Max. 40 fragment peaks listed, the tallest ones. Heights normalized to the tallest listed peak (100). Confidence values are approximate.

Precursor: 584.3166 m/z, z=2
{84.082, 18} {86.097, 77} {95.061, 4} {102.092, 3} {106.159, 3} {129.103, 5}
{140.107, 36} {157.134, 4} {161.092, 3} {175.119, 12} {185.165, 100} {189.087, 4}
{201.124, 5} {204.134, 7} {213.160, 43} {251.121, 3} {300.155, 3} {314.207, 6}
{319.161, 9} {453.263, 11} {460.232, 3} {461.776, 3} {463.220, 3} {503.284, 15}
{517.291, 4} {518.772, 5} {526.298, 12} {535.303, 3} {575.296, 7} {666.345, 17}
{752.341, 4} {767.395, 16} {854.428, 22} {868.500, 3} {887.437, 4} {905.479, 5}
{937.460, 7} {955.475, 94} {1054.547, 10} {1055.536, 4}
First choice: IVTSTYK(+56.03)DGK
Conf.: 0.90
PTMs: propionylation on K7
Matched intensity: 79%
Cleavages seen: 8 of 9
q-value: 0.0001
Species: Homo sapiens
Observed mass: 1166.619 Da
Stretches of unproven order: G9-K10
Peak identities: y2 = 204.134, y3 = 319.161, y4 = 503.284, y5 = 666.345, y6 = 767.395, y7 = 854.428, y8 = 955.475, y9 = 1054.547, b2 = 213.160, b3 = 314.207, y1-18 = 129.103, y8-18 = 937.460, y9-18^2 = 518.772, a2 = 185.165, TS-28 internal = 161.092, TS internal = 189.087, VT internal = 201.124, K(+56.03)D internal = 300.155, YK(+56.03)D internal = 463.220, Imm-K-17 = 84.082, Imm-L/I = 86.097

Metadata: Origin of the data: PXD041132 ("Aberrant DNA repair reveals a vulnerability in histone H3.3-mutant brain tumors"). This sample is of Homo sapiens origin. The sample: strain: U2OS; material: cells (histone gel bands from total extract). Proteins were proteolysed with trypsin. Data were collected with HCD fragmentation on Q Exactive HF.